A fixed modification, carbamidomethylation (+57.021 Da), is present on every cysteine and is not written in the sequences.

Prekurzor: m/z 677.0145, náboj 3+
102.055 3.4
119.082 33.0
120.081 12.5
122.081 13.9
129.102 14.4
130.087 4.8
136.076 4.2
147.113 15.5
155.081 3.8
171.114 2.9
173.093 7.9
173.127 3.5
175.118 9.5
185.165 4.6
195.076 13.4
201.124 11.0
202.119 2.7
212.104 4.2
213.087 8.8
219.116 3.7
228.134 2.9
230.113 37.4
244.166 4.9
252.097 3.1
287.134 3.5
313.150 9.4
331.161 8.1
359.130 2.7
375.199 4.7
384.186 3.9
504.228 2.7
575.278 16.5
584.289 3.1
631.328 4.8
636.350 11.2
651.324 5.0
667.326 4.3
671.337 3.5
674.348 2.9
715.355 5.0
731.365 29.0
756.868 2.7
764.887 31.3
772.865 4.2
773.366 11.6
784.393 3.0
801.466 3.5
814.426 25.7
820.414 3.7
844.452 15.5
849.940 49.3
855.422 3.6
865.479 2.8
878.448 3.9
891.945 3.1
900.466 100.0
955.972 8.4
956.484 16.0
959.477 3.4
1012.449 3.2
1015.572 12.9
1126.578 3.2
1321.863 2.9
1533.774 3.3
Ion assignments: {"y1": 175.118, "y3": 375.199, "y5": 575.278, "y6": 674.348, "y7": 731.365, "y8": 844.452, "y9": 959.477, "y12++": 651.324, "y13++": 715.355, "y14++": 764.887, "y15++": 814.426, "y16++": 849.940, "y17++": 900.466, "b2": 230.113, "b3": 331.161, "y2-NH3": 287.134, "y17-NH3++": 891.945, "y18-NH3++": 955.972, "b2-H2O": 212.104, "b2-NH3": 213.087, "b3-H2O": 313.150, "b4-H2O": 384.186, "b11-H2O++": 584.289, "a2": 202.119, "p-NH3+++": 671.337, "int. TA-H2O": 155.081, "int. AV": 171.114, "int. TA": 173.093, "int. VQ": 228.134, "immonium E": 102.055}
Sequence: TQTAVVQRDADIGVAEAER (0.99)
PTMs: none; Elemental formula: C83H141N27O32; Calculated mass: 2028.0236 Da; Order not shown by the fragments: T1-Q2, R8-A10, A15-E16, A17-E18

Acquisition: Sampled organism(s): Homo sapiens. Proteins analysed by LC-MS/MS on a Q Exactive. Sample details: method: Q Exactive, LC-MS/MS. Digestion was done with trypsin. The spectra were recorded with HCD fragmentation.